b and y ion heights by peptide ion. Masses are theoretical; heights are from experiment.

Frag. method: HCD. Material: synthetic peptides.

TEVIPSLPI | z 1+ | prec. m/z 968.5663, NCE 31
229.155(829) (y(2))
231.098(420) (b(2))
330.166(999) (b(3))
342.239(110) (y(3))
443.250(250) (b(4))
526.324(440) (y(5))
627.335(280) (b(6))
740.419(90) (b(7))

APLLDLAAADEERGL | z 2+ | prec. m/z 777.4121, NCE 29
132.102(10) (y(1))
169.097(589) (b(2))
282.181(699) (b(3))
345.224(100) (y(3))
395.265(270) (b(4))
474.267(170) (y(4))
510.292(480) (b(5))
603.310(280) (y(5))
623.376(270) (b(6))
683.354(20) (b(13)(2+))
694.413(180) (b(7))
711.865(20) (b(14)(2+))
718.337(250) (y(6))
741.894(200) (y(14)(2+))
765.451(90) (b(8))
789.374(519) (y(7))
836.488(20) (b(9))
860.411(889) (y(8))
931.448(999) (y(9))
951.515(20) (b(10))
1044.532(509) (y(10))
1159.559(899) (y(11))
1272.643(519) (y(12))
1385.727(260) (y(13))

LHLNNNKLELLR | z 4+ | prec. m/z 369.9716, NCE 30
175.119(569) (y(1))
201.147(20) (y(3)(2+))
251.150(679) (b(2))
288.203(999) (y(2))
364.234(230) (b(3))
386.258(20) (y(6)(2+))
401.287(490) (y(3))
417.733(20) (b(7)(2+))
474.275(50) (b(8)(2+))
478.277(100) (b(4))
530.330(300) (y(4))
592.320(50) (b(5))
643.414(240) (y(5))
706.363(90) (b(6))
834.458(10) (b(7))

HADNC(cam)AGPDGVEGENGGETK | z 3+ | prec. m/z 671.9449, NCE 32
147.113(90) (y(1))
209.103(170) (b(2))
248.160(190) (y(2))
299.606(70) (b(5)(2+))
324.130(50) (b(3))
335.124(40) (b(6)(2+))
363.635(70) (b(7)(2+))
377.203(40) (y(3))
434.225(70) (y(4))
438.173(90) (b(4))
469.675(50) (b(9)(2+))
491.246(210) (y(5))
498.185(100) (b(10)(2+))
598.204(260) (b(5))
605.289(260) (y(6))
644.786(120) (y(13)(2+))
669.241(619) (b(6))
673.297(40) (y(14)(2+))
726.262(819) (b(7))
734.332(90) (y(7))
791.353(839) (y(8))
903.366(90) (y(18)(2+))
920.396(999) (y(9))
938.342(160) (b(9))
995.364(599) (b(10))
1019.464(70) (y(10))
1076.485(210) (y(11))
1094.432(130) (b(11))
1191.512(100) (y(12))
1223.475(30) (b(12))
1288.565(60) (y(13))
1345.587(50) (y(14))

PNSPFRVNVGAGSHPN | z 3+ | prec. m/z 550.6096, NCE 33
133.061(290) (y(1))
212.103(390) (b(2))
230.114(999) (y(2))
299.135(140) (b(3))
367.172(30) (y(3))
369.680(30) (y(8)(2+))
456.738(50) (b(8)(2+))
506.272(40) (b(9)(2+))
511.226(90) (y(5))
582.263(40) (y(6))
627.821(60) (y(12)(2+))
639.284(190) (y(7))
642.328(30) (b(13)(2+))
676.347(320) (y(13)(2+))
710.858(90) (b(14)(2+))
719.863(420) (y(14)(2+))
738.353(50) (y(8))
776.884(450) (y(15)(2+))
1283.649(60) (b(13))

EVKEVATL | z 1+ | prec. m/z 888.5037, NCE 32
229.118(130) (b(2))
233.150(90) (y(2))
357.213(589) (b(3))
486.256(999) (b(4))
585.324(729) (b(5))
656.361(310) (b(6))
660.393(330) (y(6))
757.409(110) (b(7))

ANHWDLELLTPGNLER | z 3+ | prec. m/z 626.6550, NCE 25
175.119(30) (y(1))
323.146(10) (b(3))
343.185(400) (y(6)(2+))
393.709(150) (y(7)(2+))
433.693(40) (b(7)(2+))
490.235(230) (b(8)(2+))
509.226(10) (b(4))
546.777(90) (b(9)(2+))
588.310(120) (y(5))
597.301(200) (b(10)(2+))
685.363(999) (y(6))
737.337(50) (b(6))
786.410(350) (y(7))
866.379(210) (b(7))
899.495(70) (y(8))
979.463(390) (b(8))
1092.547(110) (b(9))
1193.595(50) (b(10))

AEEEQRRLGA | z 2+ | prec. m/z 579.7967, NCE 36
147.076(70) (y(2))
201.087(300) (b(2))
260.160(20) (y(3))
286.685(20) (y(5)(2+))
330.130(60) (b(3))
350.714(240) (y(6)(2+))
415.236(140) (y(7)(2+))
416.262(80) (y(4))
450.220(110) (b(7)(2+))
479.757(290) (y(8)(2+))
506.762(20) (b(8)(2+))
535.273(40) (b(9)(2+))
544.278(999) (y(9)(2+))
743.332(30) (b(6))